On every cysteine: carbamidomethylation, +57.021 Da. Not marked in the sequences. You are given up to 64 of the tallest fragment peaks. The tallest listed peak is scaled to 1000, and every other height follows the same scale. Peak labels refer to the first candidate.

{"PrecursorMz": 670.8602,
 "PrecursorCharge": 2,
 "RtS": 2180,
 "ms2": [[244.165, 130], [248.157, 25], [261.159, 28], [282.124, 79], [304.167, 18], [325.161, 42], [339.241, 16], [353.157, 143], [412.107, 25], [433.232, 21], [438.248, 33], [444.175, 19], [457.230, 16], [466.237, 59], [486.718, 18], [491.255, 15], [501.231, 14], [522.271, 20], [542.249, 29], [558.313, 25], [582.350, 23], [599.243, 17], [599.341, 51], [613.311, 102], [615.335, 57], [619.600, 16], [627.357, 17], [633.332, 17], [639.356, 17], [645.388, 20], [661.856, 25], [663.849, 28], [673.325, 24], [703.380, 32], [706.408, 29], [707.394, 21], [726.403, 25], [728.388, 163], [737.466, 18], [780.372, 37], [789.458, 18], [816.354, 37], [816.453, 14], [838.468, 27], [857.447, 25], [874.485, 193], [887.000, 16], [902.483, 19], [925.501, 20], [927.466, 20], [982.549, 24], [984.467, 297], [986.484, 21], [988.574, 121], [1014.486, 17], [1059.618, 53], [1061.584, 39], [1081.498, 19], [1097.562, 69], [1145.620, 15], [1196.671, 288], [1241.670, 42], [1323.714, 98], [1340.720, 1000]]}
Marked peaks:
ion	m/z
p	1340.72
b9	984.47
y10	1196.67
b4	353.16
y2	244.17
y8	988.57
b6	613.31
b3	282.12
b10	1097.56
b5	466.24
y5	615.34
y9	1059.62
a4	325.16
y7(2+)	438.25
b7	726.40
p-18(2+)	661.86
y11(2+)	627.36
y3-18	339.24
Matches: {"SGHALFIEELPK": "99%"}
Mods: none; Formula: C62H97N15O18; Calculated monoisotopic mass: 1339.7136 Da; Matched intensity: 64%; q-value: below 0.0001; Protein's organism: Flavobacterium johnsoniae; Stretches of unproven order: P11-K12

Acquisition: Organism: Flavobacterium johnsoniae. Protease for the digest: trypsin. Instrument | timsTOF Pro.